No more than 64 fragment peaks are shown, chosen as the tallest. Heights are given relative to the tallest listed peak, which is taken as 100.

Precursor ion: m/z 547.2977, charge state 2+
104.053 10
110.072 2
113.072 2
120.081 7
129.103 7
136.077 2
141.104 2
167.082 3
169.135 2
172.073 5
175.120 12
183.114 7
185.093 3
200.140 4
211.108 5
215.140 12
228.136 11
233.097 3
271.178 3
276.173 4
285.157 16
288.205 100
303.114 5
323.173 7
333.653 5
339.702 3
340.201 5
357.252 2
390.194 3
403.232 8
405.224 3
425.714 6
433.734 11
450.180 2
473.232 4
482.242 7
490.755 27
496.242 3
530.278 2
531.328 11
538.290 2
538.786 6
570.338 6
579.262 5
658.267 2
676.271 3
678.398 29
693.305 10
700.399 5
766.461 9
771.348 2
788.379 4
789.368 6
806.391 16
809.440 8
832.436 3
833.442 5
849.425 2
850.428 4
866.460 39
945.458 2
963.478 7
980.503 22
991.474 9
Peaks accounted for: 175.120: y1 | 288.205: y2 | 403.232: y3 | 531.328: y4 | 678.398: y5 | 339.702: y5^2 | 809.440: y6 | 405.224: y6^2 | 866.460: y7 | 433.734: y7^2 | 980.503: y8 | 490.755: y8^2 | 228.136: b2 | 285.157: b3 | 806.391: b7 | 271.178: y2-NH3 | 963.478: y8-NH3 | 482.242: y8-NH3^2 | 211.108: b2-NH3 | 788.379: b7-H2O | 789.368: b7-NH3 | 200.140: a2 | 538.290: p-H2O^2 | 538.786: p-NH3^2 | 172.073: int(NG) | 276.173: int(FK) | 303.114: int(NGM) | 450.180: int(NGMF) | 104.053: M immonium | 120.081: F immonium
Peptide call: INGMFKDIR
ID confidence: 0.99
Modified residues: none
Precursor mass error: +5.3 ppm
Order not fixed by the main ion series: none

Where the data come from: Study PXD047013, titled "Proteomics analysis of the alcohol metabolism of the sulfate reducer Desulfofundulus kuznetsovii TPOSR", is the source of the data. The sample is from Desulfofundulus sp. TPOSR. The sample: strain: TPOSR (DSM 110707); genome: GCF_011393055.1; material: cells; treatment: methanol (20 mM) as electron donor; time: mid-exponential phase. The protease used was trypsin. Acquired on Orbitrap Exploris 480 with HCD.